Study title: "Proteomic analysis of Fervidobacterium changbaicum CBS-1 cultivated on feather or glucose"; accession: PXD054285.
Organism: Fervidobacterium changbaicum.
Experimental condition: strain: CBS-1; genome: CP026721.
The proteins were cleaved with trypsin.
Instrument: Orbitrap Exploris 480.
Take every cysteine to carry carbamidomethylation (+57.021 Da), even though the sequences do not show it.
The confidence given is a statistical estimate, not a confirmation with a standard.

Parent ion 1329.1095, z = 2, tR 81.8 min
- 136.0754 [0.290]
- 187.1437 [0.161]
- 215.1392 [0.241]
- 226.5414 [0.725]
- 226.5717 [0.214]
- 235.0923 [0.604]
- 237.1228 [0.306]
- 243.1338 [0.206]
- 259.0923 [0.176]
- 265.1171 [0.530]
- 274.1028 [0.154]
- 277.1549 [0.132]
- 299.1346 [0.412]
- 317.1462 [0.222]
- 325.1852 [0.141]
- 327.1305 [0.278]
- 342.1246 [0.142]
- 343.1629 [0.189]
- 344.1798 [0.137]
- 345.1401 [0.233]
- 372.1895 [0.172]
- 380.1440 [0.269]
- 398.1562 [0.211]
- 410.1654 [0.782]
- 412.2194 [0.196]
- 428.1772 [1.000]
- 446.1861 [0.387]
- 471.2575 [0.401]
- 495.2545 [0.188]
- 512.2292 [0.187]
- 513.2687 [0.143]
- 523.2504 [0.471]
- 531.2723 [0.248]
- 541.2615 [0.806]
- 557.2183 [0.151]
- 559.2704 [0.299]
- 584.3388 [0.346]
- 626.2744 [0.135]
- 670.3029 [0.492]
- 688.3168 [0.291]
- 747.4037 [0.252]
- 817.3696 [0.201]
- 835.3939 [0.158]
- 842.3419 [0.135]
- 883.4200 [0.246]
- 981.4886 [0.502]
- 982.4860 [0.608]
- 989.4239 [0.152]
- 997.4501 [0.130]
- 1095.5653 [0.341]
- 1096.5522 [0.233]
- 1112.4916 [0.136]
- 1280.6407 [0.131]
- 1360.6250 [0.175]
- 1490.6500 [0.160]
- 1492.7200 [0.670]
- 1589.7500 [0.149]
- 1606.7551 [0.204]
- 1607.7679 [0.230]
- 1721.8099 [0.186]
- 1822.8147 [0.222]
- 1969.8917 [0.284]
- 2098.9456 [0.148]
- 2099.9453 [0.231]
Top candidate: ESGATIEFTDNPDEAVKGADVIYTD - 99%
Formula: C114H173N27O46 | Explained intensity: 62% | Bond coverage: 13 of 24 | From protein: Ornithine carbamoyltransferase (argF, A0ABX5QQI8) | Observed mass: 2656.204 Da | Stretches of unproven order: E1-G3, P12-D13, E14-V16, K17-I22, T24-D25
Fragment annotation:
- 136.0754 [0.290] imm. Y
- 187.1437 [0.161] int. TI-CO
- 215.1392 [0.241] int. TI
- 226.5414 [0.725] none
- 226.5717 [0.214] none
- 235.0923 [0.604] y2
- 237.1228 [0.306] int. YT-CO
- 243.1338 [0.206] int. IE
- 259.0923 [0.176] none
- 265.1171 [0.530] int. YT
- 274.1028 [0.154] b3
- 277.1549 [0.132] int. IY
- 299.1346 [0.412] none
- 317.1462 [0.222] a4
- 325.1852 [0.141] none
- 327.1305 [0.278] b4-H2O
- 342.1246 [0.142] none
- 343.1629 [0.189] int. GADV
- 344.1798 [0.137] int. TIE
- 345.1401 [0.233] b4
- 372.1895 [0.172] int. KGAD
- 380.1440 [0.269] y3-H2O
- 398.1562 [0.211] y3
- 410.1654 [0.782] none
- 412.2194 [0.196] none
- 428.1772 [1.000] b5-H2O
- 446.1861 [0.387] b5
- 471.2575 [0.401] none
- 495.2545 [0.188] none
- 512.2292 [0.187] none
- 513.2687 [0.143] none
- 523.2504 [0.471] none
- 531.2723 [0.248] none
- 541.2615 [0.806] b6-H2O
- 557.2183 [0.151] none
- 559.2704 [0.299] b6
- 584.3388 [0.346] none
- 626.2744 [0.135] none
- 670.3029 [0.492] b7-H2O
- 688.3168 [0.291] b7
- 747.4037 [0.252] none
- 817.3696 [0.201] b8-H2O
- 835.3939 [0.158] b8
- 842.3419 [0.135] none
- 883.4200 [0.246] none
- 981.4886 [0.502] y9
- 982.4860 [0.608] y9 13C
- 989.4239 [0.152] none
- 997.4501 [0.130] none
- 1095.5653 [0.341] none
- 1096.5522 [0.233] none
- 1112.4916 [0.136] none
- 1280.6407 [0.131] y12
- 1360.6250 [0.175] none
- 1490.6500 [0.160] none
- 1492.7200 [0.670] y14
- 1589.7500 [0.149] y15-NH3
- 1606.7551 [0.204] y15
- 1607.7679 [0.230] y15 13C
- 1721.8099 [0.186] y16
- 1822.8147 [0.222] y17
- 1969.8917 [0.284] y18
- 2098.9456 [0.148] y19
- 2099.9453 [0.231] y19 13C